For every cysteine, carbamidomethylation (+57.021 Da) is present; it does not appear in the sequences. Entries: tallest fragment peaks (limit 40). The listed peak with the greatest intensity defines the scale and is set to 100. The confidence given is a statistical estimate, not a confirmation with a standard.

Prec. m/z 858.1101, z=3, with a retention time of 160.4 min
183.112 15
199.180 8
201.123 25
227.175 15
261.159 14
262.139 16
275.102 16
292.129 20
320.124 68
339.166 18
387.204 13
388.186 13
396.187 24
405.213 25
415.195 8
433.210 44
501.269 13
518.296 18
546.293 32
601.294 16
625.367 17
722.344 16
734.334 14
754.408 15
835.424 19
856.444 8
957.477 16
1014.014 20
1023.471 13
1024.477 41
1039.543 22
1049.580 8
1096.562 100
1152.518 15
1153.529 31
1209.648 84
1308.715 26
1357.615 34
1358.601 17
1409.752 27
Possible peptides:
1. N(+0.98)GFLLLSDSNTTVLGGEVEHLIDK (prob. 0.95)
Molecular formula: C113H182N28O40
Error: +0.6 ppm
Backbone bonds with an ion: 13 of 23
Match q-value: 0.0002
Source protein: Tudor domain-containing protein 3 (Tdrd3, Q91W18)
Precursor neutral mass: 2571.308 Da
Order not shown by the fragments: N1-F3, S7-D8, S9-T11, G16-V18, H20-I22, D23-K24
Fragment assignments: int(LS-H2O) = 183.112; int(LL-CO) = 199.180; int(LS) = 201.123; int(LL) = 227.175; int(FL) = 261.159; y2 = 262.139; a3 = 292.129; b3 = 320.124; a4 = 405.213; b4-H2O = 415.195; b4 = 433.210; a5 = 518.296; b5 = 546.293; y5 = 625.367; y6 = 754.408; y16²⁺ = 856.444; y18²⁺ = 957.477; y19²⁺ = 1014.014; y9 = 1039.543; y10 = 1096.562; y11 = 1209.648; y12 = 1308.715; y13 = 1409.752

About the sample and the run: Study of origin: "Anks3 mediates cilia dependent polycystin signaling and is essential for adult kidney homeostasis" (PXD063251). The sample was taken from Mus musculus. Conditions of this sample: strain: Pkd1 flox/flox; Pax8rtTA; TetOCre; material: primary kidney cell culture; extract: anti-Anks3 immunoprecipitate, 75 kDa gel band. The enzyme used for digestion was trypsin. Tandem mass spectra were obtained on Q Exactive Plus.